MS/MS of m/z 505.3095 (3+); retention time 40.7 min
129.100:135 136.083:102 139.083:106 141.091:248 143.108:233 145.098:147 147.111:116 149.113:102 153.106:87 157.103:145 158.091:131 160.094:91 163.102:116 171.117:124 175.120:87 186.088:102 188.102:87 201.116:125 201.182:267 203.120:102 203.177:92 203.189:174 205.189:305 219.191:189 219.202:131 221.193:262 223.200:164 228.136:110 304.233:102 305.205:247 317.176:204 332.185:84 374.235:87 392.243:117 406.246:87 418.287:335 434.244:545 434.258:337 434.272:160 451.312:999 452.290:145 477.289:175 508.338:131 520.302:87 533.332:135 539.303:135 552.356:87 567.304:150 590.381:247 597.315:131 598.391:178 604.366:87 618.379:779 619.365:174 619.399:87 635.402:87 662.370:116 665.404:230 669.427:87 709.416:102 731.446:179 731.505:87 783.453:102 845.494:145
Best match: (itraq8)-EALINAFK(itraq8)
Reliability: confident, 98%
Competing matches: none
Formula: C56[13C]14H116N16[15N]2O18
Calculated monoisotopic mass: 1512.9125 Da
Error: -3.9 ppm
Matched intensity: 30%
Cleavages seen: 6 of 7
From protein: [Pyruvate dehydrogenase [acetyl-transferring]]-phosphatase 1, mitochondrial (PDP1, A0ABI7ZAV3)
Species: Felis catus
Observed mass: 1512.907 Da
Fragment annotation:
129.100 135 ?
136.083 102 ?
139.083 106 ?
141.091 248 ?
143.108 233 ?
145.098 147 ?
147.111 116 ?
149.113 102 ?
153.106 87 ?
157.103 145 ?
158.091 131 ?
160.094 91 ?
163.102 116 ?
171.117 124 ?
175.120 87 ?
186.088 102 ?
188.102 87 ?
201.116 125 ?
201.182 267 ?
203.120 102 ?
203.177 92 ?
203.189 174 ?
205.189 305 ?
219.191 189 ?
219.202 131 ?
221.193 262 ?
223.200 164 ?
228.136 110 ?
304.233 102 ?
305.205 247 ?
317.176 204 ?
332.185 84 ?
374.235 87 ?
392.243 117 y4++
406.246 87 ?
418.287 335 ?
434.244 545 ?
434.258 337 b1
434.272 160 ?
451.312 999 y1
452.290 145 ?
477.289 175 a2
508.338 131 ?
520.302 87 ?
533.332 135 ?
539.303 135 ?
552.356 87 ?
567.304 150 ?
590.381 247 a3
597.315 131 ?
598.391 178 y2
604.366 87 ?
618.379 779 b3
619.365 174 ?
619.399 87 ?
635.402 87 ?
662.370 116 ?
665.404 230 ?
669.427 87 y3
709.416 102 ?
731.446 179 b4
731.505 87 ?
783.453 102 y4
845.494 145 b5

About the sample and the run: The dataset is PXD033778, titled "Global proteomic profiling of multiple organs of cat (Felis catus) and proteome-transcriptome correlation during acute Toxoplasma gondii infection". Source organism: Felis catus. Recorded for this sample: time: 7 days post-infection. Digestion of the proteins employed trypsin. Instrument: TripleTOF 5600.